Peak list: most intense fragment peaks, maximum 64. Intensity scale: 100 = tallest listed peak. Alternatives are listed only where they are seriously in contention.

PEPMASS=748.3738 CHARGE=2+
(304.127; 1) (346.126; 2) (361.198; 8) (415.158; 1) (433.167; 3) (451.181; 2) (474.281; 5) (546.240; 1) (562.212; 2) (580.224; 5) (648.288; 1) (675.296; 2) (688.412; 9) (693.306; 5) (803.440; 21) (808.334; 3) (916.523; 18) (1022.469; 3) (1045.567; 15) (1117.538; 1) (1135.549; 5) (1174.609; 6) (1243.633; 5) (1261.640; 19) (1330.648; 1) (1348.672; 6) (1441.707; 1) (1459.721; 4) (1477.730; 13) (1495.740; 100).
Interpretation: FSSEELDK(hib)LWR
Estimated probability: 0.90
Modified residues: hydroxyisobutyrylation on K8
Chemical formula: C68H102N16O22
Theoretical neutral mass: 1494.7355 Da
Error: -1.6 ppm
Bonds covered: 9 of 10
Species: Mus musculus
Neutral mass: 1494.733 Da
Residues the ladder does not order: W10-R11
Assigned peaks: 1495.740 = prec; 803.440 = y(5); 1261.640 = y(9); 916.523 = y(6); 1045.567 = y(7); 688.412 = y(4); 361.198 = y(2); 1174.609 = y(8); 1348.672 = y(10); 1243.633 = y(9)-H2O; 693.306 = b(6); 580.224 = b(5); 474.281 = y(3); 1135.549 = b(9); 808.334 = b(7); 1022.469 = b(8); 433.167 = b(4)-H2O; 451.181 = b(4); 562.212 = b(5)-H2O; 675.296 = b(6)-H2O; 346.126 = internal SEE; 304.127 = b(3)-H2O; 1117.538 = b(9)-H2O

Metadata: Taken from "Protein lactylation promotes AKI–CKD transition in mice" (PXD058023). The sample was taken from Mus musculus. Experimental condition: material: kidney. Digest: trypsin. Instrument | timsTOF Pro. Peaks come from MaxQuant's processed lists, in which most multiply charged fragments are given as 1+.